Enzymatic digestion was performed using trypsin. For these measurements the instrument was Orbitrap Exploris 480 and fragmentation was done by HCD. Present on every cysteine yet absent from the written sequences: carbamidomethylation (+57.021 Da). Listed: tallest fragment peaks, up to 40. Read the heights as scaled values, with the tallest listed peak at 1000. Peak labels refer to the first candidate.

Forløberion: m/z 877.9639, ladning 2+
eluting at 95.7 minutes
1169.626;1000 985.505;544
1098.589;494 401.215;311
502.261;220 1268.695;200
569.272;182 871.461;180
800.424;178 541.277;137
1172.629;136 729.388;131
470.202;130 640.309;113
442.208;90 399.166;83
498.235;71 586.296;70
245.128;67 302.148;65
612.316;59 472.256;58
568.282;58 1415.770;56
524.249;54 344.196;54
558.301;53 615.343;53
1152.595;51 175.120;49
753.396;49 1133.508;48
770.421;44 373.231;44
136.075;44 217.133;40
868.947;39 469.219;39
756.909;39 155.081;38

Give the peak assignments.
{"175.120": "y1 +R", "401.215": "y3 +PE", "502.261": "y4 +T", "615.343": "y5 +I", "729.388": "y6 +N", "800.424": "y7 +A", "871.461": "y8 +A", "985.505": "y9 +N", "1098.589": "y10 +I", "1169.626": "y11 +A", "1268.695": "y12 +V", "1415.770": "y13 +F", "756.909": "y14^2 +P", "586.296": "b6", "770.421": "b8 +AI", "1152.595": "y11-NH3", "469.219": "b5-H2O", "470.202": "b5-NH3", "568.282": "b6-H2O", "569.272": "b6-NH3", "640.309": "b7-NH3", "753.396": "b8-NH3", "558.301": "a6", "155.081": "int GP", "217.133": "int PF-CO", "245.128": "int PF", "302.148": "int GPF", "344.196": "int PFV"}

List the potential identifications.
ANGPFVAINAANITPER
Confidence: 98%